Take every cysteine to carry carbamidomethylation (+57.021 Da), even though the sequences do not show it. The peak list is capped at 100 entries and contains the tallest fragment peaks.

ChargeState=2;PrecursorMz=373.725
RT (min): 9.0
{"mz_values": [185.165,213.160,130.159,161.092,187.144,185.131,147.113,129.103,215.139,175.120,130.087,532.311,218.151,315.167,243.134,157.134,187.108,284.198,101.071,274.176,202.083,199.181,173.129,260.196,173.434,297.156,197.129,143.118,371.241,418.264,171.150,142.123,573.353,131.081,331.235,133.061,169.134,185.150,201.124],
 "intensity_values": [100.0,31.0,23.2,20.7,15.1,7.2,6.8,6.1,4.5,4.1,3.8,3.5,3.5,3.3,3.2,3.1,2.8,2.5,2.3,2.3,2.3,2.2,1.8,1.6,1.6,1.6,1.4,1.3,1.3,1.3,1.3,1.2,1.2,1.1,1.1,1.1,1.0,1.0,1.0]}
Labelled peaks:
m/z 129.103: y1-H2O
m/z 130.087: y1-NH3
m/z 147.113: y1
m/z 187.144: a2
m/z 197.129: b2-H2O
m/z 201.124: y2-NH3
m/z 215.139: b2
m/z 218.151: y2
m/z 331.235: y3
m/z 418.264: y4
m/z 532.311: y5
Candidate: TINSLAK, probability 50% or TLNSLAK, probability 50%
Leucine and isoleucine cannot be told apart here.

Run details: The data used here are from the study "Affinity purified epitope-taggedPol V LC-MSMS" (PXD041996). The sample was prepared from Arabidopsis thaliana. Proteolytic enzyme: trypsin. Acquired on Q Exactive with HCD.